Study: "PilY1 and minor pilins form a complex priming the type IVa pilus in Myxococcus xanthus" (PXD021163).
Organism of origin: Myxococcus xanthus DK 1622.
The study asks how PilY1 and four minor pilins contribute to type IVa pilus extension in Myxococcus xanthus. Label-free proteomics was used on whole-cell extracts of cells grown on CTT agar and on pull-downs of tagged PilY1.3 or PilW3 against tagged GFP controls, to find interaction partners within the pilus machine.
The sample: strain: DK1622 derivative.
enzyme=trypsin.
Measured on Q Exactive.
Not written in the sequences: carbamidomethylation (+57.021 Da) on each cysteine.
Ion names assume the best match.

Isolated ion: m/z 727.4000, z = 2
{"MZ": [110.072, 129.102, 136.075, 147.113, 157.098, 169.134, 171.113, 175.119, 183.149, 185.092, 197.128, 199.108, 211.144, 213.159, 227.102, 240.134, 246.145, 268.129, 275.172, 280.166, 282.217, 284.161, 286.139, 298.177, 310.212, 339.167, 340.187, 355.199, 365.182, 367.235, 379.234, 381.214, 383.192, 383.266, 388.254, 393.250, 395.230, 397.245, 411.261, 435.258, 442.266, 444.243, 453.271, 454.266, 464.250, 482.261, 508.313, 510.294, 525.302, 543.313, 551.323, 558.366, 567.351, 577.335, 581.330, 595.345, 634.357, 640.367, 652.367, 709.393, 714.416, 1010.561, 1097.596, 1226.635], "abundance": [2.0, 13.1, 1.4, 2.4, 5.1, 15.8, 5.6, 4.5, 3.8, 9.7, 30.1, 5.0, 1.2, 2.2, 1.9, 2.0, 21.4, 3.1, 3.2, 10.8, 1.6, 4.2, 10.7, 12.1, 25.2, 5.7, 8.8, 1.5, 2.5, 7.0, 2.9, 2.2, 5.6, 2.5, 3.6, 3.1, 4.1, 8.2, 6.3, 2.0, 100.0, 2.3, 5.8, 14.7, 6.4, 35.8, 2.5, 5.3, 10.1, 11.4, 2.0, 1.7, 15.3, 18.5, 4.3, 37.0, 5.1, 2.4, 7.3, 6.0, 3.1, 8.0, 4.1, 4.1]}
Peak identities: 175.119 y1; 714.416 y6; 1010.561 y10; 1097.596 y11; 1226.635 y12; 444.243 b4; 211.144 b2-NH3; 340.187 b3-NH3
Top candidate: KVESPAGAPVELTR, probability 90%
Chemical formula: C63H108N18O21; Monoisotopic mass: 1452.7936 Da; Bond coverage: 5 of 13; Source protein: DNA-binding response regulator PhoP3 (phoP3, Q1CYI6)